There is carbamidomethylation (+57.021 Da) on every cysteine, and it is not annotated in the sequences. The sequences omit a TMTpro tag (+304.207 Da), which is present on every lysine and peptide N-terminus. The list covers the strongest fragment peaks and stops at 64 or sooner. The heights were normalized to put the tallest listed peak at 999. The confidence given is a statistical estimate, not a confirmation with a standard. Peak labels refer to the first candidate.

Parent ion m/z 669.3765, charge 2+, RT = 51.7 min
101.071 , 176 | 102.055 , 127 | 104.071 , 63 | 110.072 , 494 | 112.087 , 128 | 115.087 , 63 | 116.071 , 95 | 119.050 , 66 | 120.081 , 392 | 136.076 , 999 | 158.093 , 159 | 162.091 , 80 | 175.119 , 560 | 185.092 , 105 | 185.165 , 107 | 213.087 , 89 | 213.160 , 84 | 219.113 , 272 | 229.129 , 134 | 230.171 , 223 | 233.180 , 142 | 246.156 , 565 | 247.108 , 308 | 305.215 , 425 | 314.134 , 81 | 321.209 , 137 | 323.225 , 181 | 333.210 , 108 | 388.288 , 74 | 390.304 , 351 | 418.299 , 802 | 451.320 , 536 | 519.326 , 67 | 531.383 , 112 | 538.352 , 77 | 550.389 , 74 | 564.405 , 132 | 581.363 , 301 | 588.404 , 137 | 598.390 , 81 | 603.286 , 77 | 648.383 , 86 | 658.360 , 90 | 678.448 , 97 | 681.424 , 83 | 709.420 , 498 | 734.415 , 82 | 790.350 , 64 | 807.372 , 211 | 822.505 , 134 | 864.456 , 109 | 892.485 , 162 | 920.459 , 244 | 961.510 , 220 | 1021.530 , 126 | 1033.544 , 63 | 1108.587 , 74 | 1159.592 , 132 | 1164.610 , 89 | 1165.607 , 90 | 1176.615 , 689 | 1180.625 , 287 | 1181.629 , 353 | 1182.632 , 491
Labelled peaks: 175.119 is y1+ +R; 246.156 is y2+ +A; 603.286 is y7+; 807.372 is y9+ +GF; 920.459 is y10+ +L; 418.299 is b1+ +L; 531.383 is b2+ +L; 588.404 is b3+ +G; 158.093 is y1-NH3+; 229.129 is y2-NH3+; 790.350 is y9-NH3+; 390.304 is a1+; 102.055 is immonium E; 112.087 is immonium R-NH3; 120.081 is immonium F; 305.215 is tag ion
Best candidate: LLGFGGGGEAR
How sure: near certain, 99%
Modified residues: only the fixed ones; Cleavages seen: 6 of 10; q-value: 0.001; Residues whose order the peaks leave open: G5-E9

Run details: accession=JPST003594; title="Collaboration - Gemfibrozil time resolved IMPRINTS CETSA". Material from Homo sapiens was analysed. Time-resolved IMPRINTS-CETSA (thermal shift proteomics) study of PC3 prostate cancer cells treated with 1 mM gemfibrozil, to find proteins whose thermal stability changes over time after treatment. DMSO control and four treatment times (30 min, 2 h, 6 h, 12 h) in three biological replicates were TMT16-multiplexed per heating temperature and fractionated before LC-MS. Protease: trypsin. Tandem mass spectra were obtained on Q Exactive by means of HCD fragmentation.